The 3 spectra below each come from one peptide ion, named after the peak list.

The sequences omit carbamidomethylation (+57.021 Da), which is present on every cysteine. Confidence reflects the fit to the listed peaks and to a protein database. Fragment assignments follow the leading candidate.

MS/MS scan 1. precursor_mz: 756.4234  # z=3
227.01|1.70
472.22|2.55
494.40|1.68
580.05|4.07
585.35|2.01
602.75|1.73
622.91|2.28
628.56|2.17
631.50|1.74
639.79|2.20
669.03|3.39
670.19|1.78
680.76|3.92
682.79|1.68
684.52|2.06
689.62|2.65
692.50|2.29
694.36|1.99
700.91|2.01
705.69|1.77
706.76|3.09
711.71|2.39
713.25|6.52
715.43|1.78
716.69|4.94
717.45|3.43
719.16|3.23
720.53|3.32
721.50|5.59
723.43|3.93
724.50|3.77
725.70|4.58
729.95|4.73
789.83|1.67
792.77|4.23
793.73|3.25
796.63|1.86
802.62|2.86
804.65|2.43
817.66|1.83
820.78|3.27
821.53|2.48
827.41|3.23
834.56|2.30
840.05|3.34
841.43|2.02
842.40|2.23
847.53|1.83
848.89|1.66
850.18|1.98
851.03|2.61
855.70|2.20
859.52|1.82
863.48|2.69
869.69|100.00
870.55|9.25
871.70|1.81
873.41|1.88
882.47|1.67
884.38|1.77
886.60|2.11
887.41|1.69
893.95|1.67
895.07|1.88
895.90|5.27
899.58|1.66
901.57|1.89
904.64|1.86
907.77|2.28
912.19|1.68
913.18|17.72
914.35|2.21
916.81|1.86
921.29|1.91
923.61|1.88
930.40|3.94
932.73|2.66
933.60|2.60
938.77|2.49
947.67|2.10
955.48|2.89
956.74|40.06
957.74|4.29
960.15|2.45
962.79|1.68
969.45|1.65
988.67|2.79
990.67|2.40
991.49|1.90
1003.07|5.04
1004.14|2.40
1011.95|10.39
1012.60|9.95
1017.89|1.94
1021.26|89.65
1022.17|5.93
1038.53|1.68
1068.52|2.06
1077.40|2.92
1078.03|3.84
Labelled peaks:
ion	m/z
y(4)	472.22
y(5)	585.35
y(8)	955.48
y(12)^2	692.50
y(16)^2	869.69
y(17)^2	913.18
y(18)^2	956.74
y(19)^2	1021.26
y(19)-H2O^2	1011.95
Peptide candidates:
  ILESSPGVTEVSIIEKLPAER [near certain]
Chemical formula: C100H171N25O34
Monoisotopic mass: 2266.2420 Da
Share of listed intensity explained: 51%

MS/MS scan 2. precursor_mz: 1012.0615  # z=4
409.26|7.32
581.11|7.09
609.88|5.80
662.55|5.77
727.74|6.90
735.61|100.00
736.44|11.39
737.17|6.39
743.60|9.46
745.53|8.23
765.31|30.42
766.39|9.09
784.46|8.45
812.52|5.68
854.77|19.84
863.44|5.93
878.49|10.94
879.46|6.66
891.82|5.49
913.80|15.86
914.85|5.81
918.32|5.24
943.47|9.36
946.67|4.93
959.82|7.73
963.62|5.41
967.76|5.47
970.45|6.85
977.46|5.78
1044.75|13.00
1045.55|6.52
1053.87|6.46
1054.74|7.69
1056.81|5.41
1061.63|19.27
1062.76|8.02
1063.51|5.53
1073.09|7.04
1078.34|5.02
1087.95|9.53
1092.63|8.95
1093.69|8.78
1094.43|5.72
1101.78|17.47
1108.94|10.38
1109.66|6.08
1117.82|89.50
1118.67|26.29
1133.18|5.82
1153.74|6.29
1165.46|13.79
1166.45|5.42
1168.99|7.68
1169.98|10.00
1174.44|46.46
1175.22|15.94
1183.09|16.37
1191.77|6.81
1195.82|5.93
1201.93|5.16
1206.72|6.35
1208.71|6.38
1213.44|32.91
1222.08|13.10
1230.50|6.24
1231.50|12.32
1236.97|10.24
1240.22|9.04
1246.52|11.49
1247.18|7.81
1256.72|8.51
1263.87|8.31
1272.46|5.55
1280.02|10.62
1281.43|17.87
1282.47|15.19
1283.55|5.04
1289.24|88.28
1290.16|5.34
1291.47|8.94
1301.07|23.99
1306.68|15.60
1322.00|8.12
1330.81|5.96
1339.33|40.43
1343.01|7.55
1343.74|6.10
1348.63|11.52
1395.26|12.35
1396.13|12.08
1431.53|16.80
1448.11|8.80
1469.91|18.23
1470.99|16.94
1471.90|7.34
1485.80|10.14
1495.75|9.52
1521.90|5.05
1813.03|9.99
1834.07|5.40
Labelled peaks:
ion	m/z
y(3)	409.26
y(6)	765.31
y(12)	1469.91
y(12)^2	735.61
y(19)^2	1117.82
y(19)^3	745.53
y(20)^2	1174.44
y(22)^2	1281.43
y(22)^3	854.77
y(24)^2	1395.26
y(26)^2	1495.75
y(29)^3	1101.78
y(36)^3	1306.68
b(10)	943.47
b(13)	1256.72
b(24)^2	1231.50
b(34)^3	1213.44
b(9)-H2O	812.52
b(26)-H2O^2	1343.74
b(25)-H2O^2 or b(25)-NH3^2	1280.02
y(6) isotope	766.39
y(12) isotope	1470.99
Peptide candidates:
  KEGNASGVSLLEALDTILPPTRPTDKPLRLPLQDVYK [near certain]
Chemical formula: C181H302N48O56
Monoisotopic mass: 4044.2259 Da
Share of listed intensity explained: 39%

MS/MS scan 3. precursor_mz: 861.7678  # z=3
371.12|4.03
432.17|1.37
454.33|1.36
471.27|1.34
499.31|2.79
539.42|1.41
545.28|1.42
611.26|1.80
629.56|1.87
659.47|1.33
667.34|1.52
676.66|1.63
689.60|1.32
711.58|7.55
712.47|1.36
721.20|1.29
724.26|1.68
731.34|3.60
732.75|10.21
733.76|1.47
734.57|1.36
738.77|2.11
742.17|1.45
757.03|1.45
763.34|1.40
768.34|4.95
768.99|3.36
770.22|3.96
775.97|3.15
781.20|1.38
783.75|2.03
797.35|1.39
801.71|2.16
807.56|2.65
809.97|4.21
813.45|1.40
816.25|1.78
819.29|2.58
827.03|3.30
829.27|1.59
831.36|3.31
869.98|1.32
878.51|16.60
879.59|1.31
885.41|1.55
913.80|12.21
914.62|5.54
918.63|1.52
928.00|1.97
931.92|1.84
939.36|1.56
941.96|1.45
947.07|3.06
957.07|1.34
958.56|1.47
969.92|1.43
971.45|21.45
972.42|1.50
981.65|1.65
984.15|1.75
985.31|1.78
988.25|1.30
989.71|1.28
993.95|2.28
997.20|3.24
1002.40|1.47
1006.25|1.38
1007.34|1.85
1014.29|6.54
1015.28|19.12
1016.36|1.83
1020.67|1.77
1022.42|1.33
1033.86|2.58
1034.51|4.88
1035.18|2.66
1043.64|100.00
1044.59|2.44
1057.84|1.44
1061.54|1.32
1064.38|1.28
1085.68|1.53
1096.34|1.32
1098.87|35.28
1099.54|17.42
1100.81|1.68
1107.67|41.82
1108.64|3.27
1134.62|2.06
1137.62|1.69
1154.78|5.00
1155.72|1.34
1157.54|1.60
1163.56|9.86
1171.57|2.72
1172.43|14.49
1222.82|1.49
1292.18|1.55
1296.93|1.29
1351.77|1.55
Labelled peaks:
ion	m/z
y(7)	731.34
y(8)	878.51
y(10)	1134.62
y(13)^2	711.58
y(17)^2	913.80
y(18)^2	971.45
y(22)^2	1171.57
b(4)	371.12
b(5)	499.31
y(21)-H2O^3 or y(21)-NH3^3	732.75
y(8) isotope	879.59
Peptide candidates:
  AGLEQGSDAGYLAESQKFGELALTK [near certain]
Chemical formula: C113H179N29O40
Monoisotopic mass: 2582.2864 Da
Share of listed intensity explained: 17%

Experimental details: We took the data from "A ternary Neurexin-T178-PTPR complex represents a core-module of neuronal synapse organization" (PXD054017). Species listed for the study: Mus musculus and Rattus norvegicus. Sample conditions: material: brain membrane fraction; treatment: affinity purification with anti-GBRG2; method: Orbitrap Elite, CID top10. The peptides come from proteins digested with trypsin. Low-resolution MS/MS; allow 0.5 m/z on fragment masses.